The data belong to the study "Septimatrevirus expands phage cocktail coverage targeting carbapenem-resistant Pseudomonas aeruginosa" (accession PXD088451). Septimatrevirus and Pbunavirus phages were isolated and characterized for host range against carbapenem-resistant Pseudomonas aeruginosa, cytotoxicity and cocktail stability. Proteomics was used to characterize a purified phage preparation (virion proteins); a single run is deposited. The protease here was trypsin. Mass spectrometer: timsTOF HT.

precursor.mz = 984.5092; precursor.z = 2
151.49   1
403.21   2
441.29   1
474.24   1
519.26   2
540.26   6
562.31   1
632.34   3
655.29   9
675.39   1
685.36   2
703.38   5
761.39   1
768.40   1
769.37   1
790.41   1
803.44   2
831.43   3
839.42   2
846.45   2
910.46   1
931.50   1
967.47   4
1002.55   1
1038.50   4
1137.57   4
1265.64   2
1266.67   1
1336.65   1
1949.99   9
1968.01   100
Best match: YGGLGALAGAVAGAAIDHNNR, very high, 99%
PTMs: none
Precursor mass error: +3.3 ppm
Backbone bonds with an ion: 11 of 20
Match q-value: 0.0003
Neutral mass: 1967.004 Da
Order not fixed by the main ion series: Y1-A6, G9-A10, A15-I16, N19-R21
Annotated peaks:
151.49   1 ?
403.21   2 y3
441.29   1 ?
474.24   1 ?
519.26   2 b6
540.26   6 y4
562.31   1 ?
632.34   3 b7
655.29   9 y5
675.39   1 a8
685.36   2 b8-H2O
703.38   5 b8
761.39   1 ?
768.40   1 ?
769.37   1 ?
790.41   1 ?
803.44   2 a10
831.43   3 b10
839.42   2 y7
846.45   2 ?
910.46   1 y8
931.50   1 ?
967.47   4 y9
1002.55   1 ?
1038.50   4 y10
1137.57   4 y11
1265.64   2 y13
1266.67   1 ?
1336.65   1 ?
1949.99   9 ?
1968.01   100 parent